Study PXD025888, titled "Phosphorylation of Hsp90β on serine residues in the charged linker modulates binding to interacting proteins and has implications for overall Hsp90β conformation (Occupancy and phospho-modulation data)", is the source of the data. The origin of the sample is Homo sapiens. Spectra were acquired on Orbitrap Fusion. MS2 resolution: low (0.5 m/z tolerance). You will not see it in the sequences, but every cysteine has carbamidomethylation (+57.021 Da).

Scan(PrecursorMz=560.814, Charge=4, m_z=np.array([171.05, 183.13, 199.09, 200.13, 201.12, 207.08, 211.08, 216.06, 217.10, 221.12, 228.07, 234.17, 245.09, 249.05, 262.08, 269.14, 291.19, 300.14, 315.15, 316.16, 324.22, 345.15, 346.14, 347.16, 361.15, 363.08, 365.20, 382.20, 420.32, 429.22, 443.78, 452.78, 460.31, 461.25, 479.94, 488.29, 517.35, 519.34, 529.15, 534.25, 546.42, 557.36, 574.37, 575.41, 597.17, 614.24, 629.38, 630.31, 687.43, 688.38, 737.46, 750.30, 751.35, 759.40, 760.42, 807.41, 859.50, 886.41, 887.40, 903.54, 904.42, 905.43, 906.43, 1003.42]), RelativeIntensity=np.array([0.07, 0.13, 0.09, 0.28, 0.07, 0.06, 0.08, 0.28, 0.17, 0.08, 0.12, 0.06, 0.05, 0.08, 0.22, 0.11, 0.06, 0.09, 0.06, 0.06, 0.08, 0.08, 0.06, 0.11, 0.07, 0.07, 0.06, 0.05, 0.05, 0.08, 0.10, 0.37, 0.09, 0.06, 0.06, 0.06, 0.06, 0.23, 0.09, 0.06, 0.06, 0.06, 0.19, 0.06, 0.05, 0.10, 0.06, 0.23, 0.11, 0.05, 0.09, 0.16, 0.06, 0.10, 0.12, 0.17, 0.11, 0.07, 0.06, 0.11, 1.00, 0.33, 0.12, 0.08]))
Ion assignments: 904.42 (y8), 452.78 (y8^2), 905.43 (y8 M+1), 200.13 (a2), 574.37 (b5), 807.41 (y7), 750.30 (y6), 228.07 (b2), 347.16 (b3-17), 687.43 (b6), 1003.42 (y9), 886.41 (y8-18), 751.35 (y6 M+1), 517.35 (y4-17), 534.25 (y4), 575.41 (b5 M+1), 291.19 (y2), 420.32 (y3), 688.38 (b6 M+1)
Best candidate: NIK(+8.01)PLLSTFSQVPGSENEK(+8.01)K(+8.01) (0.99)
PTMs: a heavy SILAC label on K3, a heavy SILAC label on K19 and a heavy SILAC label on K20
Chemical formula: C80[13C]18H162N20[15N]6O32
Matched intensity: 44%
Precursor neutral mass: 2239.227 Da
Residues whose order the peaks leave open: N1-I2, K3-L5, S7-Q11, S15-E16